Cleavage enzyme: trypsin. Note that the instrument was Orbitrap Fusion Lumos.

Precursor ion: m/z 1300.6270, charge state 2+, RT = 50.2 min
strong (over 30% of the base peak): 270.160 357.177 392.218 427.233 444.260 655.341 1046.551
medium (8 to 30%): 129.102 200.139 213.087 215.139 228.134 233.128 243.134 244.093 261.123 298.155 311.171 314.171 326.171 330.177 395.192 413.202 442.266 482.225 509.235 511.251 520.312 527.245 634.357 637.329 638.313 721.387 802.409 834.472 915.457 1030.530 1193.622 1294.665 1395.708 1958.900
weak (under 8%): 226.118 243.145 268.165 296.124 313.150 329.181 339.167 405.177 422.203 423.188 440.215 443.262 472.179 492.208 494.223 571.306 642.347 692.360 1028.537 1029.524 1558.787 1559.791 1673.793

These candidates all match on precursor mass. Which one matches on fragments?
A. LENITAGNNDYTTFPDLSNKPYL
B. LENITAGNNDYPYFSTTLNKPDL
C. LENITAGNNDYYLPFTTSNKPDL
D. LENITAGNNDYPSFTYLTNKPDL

A.

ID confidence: very high
What each peak is: 215.139 = a(2), 243.134 = b(2), 326.171 = int PDL, 329.181 = a(3), 330.177 = int SNK, 339.167 = b(3)-H2O, 357.177 = b(3), 392.218 = y(3), 413.202 = int PDLS, 443.262 = int LSNK, 520.312 = y(4), 527.245 = int PDLSN, 571.306 = b(5), 634.357 = y(5), 642.347 = b(6), 655.341 = int PDLSNK, 721.387 = y(6), 834.472 = y(7), 1028.537 = y(9)-H2O, 1029.524 = y(9)-NH3, 1046.551 = y(9), 1193.622 = y(10), 1294.665 = y(11), 1395.708 = y(12), 1558.787 = y(13), 1559.791 = y(13) iso1, 1673.793 = y(14), 1958.900 = y(17)